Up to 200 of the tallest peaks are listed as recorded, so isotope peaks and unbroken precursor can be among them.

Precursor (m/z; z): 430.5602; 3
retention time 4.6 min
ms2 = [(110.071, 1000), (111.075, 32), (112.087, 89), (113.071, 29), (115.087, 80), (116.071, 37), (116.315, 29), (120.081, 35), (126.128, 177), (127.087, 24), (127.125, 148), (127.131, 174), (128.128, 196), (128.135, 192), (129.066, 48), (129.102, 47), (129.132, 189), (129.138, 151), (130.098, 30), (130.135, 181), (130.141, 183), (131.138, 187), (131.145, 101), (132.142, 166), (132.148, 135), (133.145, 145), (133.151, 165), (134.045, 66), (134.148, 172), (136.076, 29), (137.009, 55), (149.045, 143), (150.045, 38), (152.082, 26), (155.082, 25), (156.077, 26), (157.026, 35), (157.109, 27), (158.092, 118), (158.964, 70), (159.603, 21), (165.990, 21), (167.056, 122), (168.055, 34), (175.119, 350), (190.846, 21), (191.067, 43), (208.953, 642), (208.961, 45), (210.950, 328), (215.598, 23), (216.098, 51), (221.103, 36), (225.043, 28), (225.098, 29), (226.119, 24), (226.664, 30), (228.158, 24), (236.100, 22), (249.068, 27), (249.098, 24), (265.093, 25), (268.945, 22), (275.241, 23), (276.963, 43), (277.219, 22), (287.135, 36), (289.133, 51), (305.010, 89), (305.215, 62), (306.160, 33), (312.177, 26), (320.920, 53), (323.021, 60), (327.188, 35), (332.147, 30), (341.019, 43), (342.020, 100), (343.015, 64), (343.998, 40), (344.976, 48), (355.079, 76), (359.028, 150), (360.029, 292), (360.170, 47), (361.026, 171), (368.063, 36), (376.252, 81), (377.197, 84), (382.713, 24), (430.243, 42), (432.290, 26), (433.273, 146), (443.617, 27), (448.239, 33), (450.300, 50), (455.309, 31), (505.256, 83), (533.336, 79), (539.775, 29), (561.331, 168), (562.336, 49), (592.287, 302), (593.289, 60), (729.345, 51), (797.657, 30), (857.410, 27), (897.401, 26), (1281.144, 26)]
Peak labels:
mz,ion
110.07,immonium H
111.08,immonium H 13C
112.09,immonium R-NH3
126.13,tag reporter
127.13,tag reporter
127.13,tag reporter
128.13,tag reporter
128.14,tag reporter
129.13,tag reporter
129.14,tag reporter
130.14,tag reporter
130.14,tag reporter
131.14,tag reporter
131.15,tag reporter
132.14,tag reporter
132.15,tag reporter
133.15,tag reporter
133.15,tag reporter
134.15,tag reporter
157.11,y1-H2O
158.09,y1-NH3
175.12,y1
287.14,SQA internal
289.13,y2-NH3
305.22,whole tag
306.16,y2
360.17,y3-NH3
376.25,b1
377.20,y3
433.27,b2
448.24,b6-H2O²⁺
505.26,y4
533.34,a3
561.33,b3
562.34,b3 13C
592.29,y5
593.29,y5 13C
729.35,y6
857.41,y7
897.40,y8-NH3
Proposed sequence: (+304.21)-AGQHSQAMR, secure
Mass error: -3.3 ppm; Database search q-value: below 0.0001; Organism: Homo sapiens; Observed mass: 1288.659 Da; Order not fixed by the main ion series: none

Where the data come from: The sample derives from Homo sapiens. Experimental condition: strain: LNCaP; material: nuclear lysate. The peptides come from proteins digested with trypsin. Tandem mass spectra were obtained on Orbitrap Exploris 480 by means of HCD fragmentation.